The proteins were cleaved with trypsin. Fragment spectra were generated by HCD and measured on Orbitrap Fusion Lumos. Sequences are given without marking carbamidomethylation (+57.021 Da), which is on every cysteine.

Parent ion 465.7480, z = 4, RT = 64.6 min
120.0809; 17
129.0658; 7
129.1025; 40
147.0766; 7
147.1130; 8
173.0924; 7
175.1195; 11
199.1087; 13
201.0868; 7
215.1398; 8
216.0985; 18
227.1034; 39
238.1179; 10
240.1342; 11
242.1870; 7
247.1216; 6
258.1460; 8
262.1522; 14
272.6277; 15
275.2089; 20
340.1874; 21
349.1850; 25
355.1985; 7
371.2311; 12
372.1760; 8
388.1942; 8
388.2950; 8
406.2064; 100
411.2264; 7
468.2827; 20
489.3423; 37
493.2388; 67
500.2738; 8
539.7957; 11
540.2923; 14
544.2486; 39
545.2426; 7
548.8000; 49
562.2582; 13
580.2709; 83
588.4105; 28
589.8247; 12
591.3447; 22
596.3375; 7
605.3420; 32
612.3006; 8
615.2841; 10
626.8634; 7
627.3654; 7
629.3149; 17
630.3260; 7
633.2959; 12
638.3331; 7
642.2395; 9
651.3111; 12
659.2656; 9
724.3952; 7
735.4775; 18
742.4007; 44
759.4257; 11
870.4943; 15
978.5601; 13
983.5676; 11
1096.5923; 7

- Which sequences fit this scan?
  KEIEELKPEIASSGSSR
Posterior probability: 99%
Not ruled out: -

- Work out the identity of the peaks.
  y1+ 175.12, internal PE-CO 199.11, internal PE 227.10, y5-H2O++ 238.12, b2-H2O+ 240.13, internal LK 242.19, y5++ 247.12, b2+ 258.15, y2+ 262.15, internal PEI 340.19, y3+ 349.19, internal KPE 355.20, b3+ 371.23, internal EIE 372.18, y4-H2O+ 388.19, y4+ 406.21, y12+++ 411.23, internal ELKP 468.28, y5+ 493.24, b4+ 500.27, b9-H2O++ 539.80, b9-NH3++ 540.29, b9++ 548.80, y6-H2O+ 562.26, y6+ 580.27, b10-H2O++ 596.34, b10++ 605.34, b5+ 629.31, y7-H2O+ 633.30, y7+ 651.31, b6-H2O+ 724.40, b6+ 742.40, b7+ 870.49, b9+ 1096.59

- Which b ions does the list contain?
  b2, b3, b4, b5, b6, b7, b9 and b10.